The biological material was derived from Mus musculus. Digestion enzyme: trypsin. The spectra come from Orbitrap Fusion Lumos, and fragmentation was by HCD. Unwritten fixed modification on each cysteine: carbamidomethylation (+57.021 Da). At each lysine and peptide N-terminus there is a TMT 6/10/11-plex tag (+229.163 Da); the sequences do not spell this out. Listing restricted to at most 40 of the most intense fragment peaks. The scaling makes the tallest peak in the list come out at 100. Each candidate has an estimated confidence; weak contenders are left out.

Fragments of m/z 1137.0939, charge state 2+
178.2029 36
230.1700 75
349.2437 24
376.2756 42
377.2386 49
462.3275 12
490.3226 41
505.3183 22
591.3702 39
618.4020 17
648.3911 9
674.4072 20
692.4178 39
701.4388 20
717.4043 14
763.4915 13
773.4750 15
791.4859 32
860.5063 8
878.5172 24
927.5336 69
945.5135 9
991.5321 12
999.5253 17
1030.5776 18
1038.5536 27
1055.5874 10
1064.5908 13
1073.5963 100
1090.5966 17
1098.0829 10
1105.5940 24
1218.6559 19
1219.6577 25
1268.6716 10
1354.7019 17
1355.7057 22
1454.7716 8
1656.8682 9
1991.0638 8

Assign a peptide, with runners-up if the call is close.
1. FLTTVSM[Oxidation]EQPEM[Oxidation]LEK	99%

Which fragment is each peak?
376.28	y1+
505.32	y2+
618.40	y3+
991.53	y6+
377.24	b1+
490.32	b2+
591.37	b3+
692.42	b4+
791.49	b5+
878.52	b6+
701.44	y4-CH4SO+
927.53	y6-CH4SO+
1055.59	y7-CH4SO+
674.41	b4-H2O+
773.48	b5-H2O+
860.51	b6-H2O+
1090.60	b8-CH4SO+
1218.66	b9-CH4SO+
349.24	a1+
462.33	a2+
763.49	a5+
230.17	intact tag
1219.66	b9-CH4SO+ iso1